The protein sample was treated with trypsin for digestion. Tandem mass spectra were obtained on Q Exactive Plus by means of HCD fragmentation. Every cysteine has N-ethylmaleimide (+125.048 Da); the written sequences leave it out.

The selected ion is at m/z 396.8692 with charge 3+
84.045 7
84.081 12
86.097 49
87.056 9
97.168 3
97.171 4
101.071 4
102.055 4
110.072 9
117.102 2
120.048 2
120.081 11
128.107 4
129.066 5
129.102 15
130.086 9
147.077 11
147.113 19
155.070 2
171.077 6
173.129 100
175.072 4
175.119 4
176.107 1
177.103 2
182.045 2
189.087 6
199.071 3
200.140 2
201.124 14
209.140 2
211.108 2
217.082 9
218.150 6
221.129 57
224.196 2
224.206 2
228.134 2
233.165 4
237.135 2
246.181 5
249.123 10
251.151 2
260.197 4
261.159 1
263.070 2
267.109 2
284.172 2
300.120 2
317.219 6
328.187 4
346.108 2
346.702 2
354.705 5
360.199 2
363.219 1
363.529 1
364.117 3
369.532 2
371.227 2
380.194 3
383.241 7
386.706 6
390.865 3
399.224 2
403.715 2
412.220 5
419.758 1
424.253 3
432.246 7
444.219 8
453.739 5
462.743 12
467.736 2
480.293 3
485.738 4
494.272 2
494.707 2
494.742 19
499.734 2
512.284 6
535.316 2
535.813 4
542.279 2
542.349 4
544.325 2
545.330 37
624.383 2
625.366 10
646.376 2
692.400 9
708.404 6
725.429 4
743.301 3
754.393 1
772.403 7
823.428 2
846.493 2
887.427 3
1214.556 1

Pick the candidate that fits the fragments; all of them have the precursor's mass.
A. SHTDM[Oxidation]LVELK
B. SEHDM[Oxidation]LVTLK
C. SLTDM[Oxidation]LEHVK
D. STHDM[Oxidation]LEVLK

It is C, SLTDM[Oxidation]LEHVK. b and y ions with a match: 2 for A, 3 for B, 11 for C and 3 for D.

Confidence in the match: very high
Fragment matches: imm(E-H2O) (84.045), imm(K-NH3) (84.081), imm(L/I) (86.097), imm(E) (102.055), imm(H) (110.072), y1-H2O (129.102), y1-NH3 (130.086), y1 (147.113), a2 (173.129), internal-TD-CO (189.087), internal-TD-H2O (199.071), b2 (201.124), internal-HV-CO (209.140), internal-TD (217.082), internal-HV (237.135), y2 (246.181), internal-DM[Oxidation] (263.070), internal-EH (267.109), internal-TDM[Oxidation]-H2O (346.108), y6-CH4SO++ (354.705), internal-TDM[Oxidation] (364.117), internal-LEH (380.194), y3 (383.241), y6++ (386.706), precursor-H2O+++ (390.865), y7-CH4SO++ (412.220), y7++ (444.219), y8-CH4SO++ (462.743), y8-H2O++ (485.738), y4-H2O (494.272), y8++ (494.742), y4 (512.284), y9-H2O++ (542.279), y5 (625.366), y6-CH4SO (708.404), y6-H2O (754.393), y6 (772.403), y7-CH4SO (823.428), y7 (887.427)